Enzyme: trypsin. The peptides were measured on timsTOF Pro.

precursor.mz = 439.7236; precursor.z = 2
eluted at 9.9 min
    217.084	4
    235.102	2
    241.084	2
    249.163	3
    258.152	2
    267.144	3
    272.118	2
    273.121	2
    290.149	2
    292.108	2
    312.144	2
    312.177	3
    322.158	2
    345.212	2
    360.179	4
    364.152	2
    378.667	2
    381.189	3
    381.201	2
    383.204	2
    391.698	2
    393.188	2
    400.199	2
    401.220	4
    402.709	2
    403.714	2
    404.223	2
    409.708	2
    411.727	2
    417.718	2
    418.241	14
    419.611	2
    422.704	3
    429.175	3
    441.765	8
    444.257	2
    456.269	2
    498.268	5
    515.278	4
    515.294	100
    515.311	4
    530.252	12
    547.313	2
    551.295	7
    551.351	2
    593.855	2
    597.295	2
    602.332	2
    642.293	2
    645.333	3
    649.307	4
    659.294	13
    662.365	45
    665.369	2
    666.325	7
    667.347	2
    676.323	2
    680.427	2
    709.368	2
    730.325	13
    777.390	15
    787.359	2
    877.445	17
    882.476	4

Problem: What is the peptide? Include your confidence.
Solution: TDFPKDR [0.99]

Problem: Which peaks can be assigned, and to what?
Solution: b2 at 217.084 | y4++ at 258.152 | y2-NH3 at 273.121 | y2 at 290.149 | b3 at 364.152 | y3-NH3 at 401.220 | y3 at 418.241 | y4-NH3 at 498.268 | y4 at 515.294 | y5-NH3 at 645.333 | y5 at 662.365 | y6 at 777.390

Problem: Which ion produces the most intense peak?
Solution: You are looking at y4 at m/z 515.294, which corresponds to the last 4 residues (PKDR), charge 1+.